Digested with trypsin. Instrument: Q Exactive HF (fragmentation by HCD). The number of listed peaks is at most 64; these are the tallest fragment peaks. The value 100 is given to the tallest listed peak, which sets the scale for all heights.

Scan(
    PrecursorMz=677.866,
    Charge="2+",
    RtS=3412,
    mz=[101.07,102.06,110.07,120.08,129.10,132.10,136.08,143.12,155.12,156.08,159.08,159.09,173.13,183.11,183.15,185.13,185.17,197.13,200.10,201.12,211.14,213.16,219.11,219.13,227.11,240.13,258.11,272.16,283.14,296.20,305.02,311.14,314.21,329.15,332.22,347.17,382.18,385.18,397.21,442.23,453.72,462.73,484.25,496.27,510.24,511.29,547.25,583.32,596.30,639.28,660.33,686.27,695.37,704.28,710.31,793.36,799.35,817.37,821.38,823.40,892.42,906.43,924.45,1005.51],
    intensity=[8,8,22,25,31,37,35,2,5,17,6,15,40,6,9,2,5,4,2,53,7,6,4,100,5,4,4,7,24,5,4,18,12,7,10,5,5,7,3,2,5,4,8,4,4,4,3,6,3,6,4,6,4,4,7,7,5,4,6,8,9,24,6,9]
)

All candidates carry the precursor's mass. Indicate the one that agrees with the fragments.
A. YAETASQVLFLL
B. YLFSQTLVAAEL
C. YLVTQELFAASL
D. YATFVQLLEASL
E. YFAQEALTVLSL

Choice E (YFAQEALTVLSL). Ion types: b and y; matched: 1 for A, 1 for B, 2 for C, 2 for D and 10 for E.

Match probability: 0.99
Annotated peaks: 132.10 = y1, 219.13 = y2, 332.22 = y3, 311.14 = b2, 382.18 = b3, 510.24 = b4, 639.28 = b5, 710.31 = b6, 823.40 = b7, 924.45 = b8, 201.12 = y2-H2O, 314.21 = y3-H2O, 906.43 = b8-H2O, 1005.51 = b9-H2O, 283.14 = a2, 185.13 = internal-AL, 185.17 = internal-VL-CO, 200.10 = internal-AQ, 213.16 = internal-VL, 219.11 = internal-FA, 258.11 = internal-QE, 329.15 = internal-AQE, 347.17 = internal-FAQ, 442.23 = internal-QEAL, 101.07 = imm(Q), 102.06 = imm(E), 120.08 = imm(F), 136.08 = imm(Y)